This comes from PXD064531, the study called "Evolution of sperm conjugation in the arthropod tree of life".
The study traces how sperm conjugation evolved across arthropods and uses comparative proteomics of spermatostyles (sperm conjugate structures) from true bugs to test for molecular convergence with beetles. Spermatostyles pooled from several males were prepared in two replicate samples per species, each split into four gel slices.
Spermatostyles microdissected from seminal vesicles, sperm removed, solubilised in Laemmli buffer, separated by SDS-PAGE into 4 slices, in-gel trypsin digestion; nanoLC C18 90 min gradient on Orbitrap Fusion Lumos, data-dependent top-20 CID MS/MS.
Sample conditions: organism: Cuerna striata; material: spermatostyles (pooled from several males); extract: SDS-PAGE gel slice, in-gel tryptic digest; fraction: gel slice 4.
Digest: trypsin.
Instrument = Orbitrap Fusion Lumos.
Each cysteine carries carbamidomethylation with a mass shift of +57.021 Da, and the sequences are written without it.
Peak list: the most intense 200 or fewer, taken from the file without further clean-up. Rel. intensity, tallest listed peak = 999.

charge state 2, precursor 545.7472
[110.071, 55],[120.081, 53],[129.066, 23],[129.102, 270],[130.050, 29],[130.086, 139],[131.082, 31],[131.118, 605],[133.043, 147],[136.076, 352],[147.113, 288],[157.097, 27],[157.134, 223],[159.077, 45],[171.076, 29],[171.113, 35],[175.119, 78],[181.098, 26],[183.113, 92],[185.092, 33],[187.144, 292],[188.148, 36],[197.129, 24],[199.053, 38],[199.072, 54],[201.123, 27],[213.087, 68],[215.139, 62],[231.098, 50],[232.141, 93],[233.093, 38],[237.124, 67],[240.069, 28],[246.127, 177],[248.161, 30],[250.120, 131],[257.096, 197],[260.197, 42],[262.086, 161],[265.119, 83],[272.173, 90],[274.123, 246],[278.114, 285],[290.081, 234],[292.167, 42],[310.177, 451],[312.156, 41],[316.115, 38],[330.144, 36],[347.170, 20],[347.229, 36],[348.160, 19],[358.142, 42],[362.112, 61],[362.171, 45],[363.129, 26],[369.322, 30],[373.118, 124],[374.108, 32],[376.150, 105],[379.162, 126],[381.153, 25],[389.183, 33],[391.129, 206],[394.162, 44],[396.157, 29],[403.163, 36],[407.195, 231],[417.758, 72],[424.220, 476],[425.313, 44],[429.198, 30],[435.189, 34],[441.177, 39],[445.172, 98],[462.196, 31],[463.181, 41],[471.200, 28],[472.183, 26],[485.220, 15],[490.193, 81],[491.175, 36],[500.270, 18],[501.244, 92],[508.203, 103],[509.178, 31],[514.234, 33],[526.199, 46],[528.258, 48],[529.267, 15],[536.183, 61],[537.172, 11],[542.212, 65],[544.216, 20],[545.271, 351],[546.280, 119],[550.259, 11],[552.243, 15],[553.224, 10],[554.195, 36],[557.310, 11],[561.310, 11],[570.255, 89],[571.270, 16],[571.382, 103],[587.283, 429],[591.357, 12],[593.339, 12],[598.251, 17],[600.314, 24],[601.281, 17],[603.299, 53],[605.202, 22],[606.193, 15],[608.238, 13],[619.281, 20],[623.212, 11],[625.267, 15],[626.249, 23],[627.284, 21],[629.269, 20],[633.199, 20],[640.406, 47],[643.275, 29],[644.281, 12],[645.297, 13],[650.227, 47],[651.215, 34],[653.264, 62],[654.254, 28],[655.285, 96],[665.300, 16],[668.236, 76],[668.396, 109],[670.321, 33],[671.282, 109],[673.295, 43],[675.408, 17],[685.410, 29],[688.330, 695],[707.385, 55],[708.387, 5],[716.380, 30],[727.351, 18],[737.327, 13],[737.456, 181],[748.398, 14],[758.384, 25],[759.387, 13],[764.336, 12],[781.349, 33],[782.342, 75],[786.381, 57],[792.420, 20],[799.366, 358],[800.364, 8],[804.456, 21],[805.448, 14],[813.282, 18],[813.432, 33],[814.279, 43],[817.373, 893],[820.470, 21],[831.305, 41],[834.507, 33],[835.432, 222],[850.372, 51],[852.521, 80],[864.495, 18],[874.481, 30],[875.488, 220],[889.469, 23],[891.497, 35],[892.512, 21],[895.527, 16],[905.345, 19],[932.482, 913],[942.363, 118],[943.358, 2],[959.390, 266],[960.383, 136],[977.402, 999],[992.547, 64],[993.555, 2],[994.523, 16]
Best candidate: LCETYNYK (confidence 99%)
PTMs: only the fixed ones | Chemical formula: C48H71N11O16S | Share of listed intensity explained: 50% | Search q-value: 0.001 | Source protein: Glutamine synthetase (g.12758, A0A1B6FKB6) | Location: 129-136 | Observed mass: 1089.480 Da
Marked peaks:
129.102 y1-H2O
130.086 y1-NH3
133.043 immonium C(cam)
136.076 immonium Y
147.113 y1
213.087 int. ET-H2O
231.098 int. ET
237.124 int. TY-CO
246.127 a2
250.120 int. YN-CO
262.086 int. CE-CO
265.119 int. TY
274.123 b2
278.114 int. YN
290.081 int. CE
292.167 y2-H2O
310.177 y2
373.118 int. CET-H2O
376.150 int. ETY-H2O
379.162 int. TYN
391.129 int. CET
394.162 int. ETY
403.163 b3
407.195 y3-NH3
424.220 y3
441.177 int. YNY
508.203 int. ETYN
554.195 int. CETY
570.255 y4-NH3
587.283 y4
670.321 y5-H2O
688.330 y5
799.366 y6-H2O
800.364 y6-H2O isotope
817.373 y6
959.390 y7-H2O
977.402 y7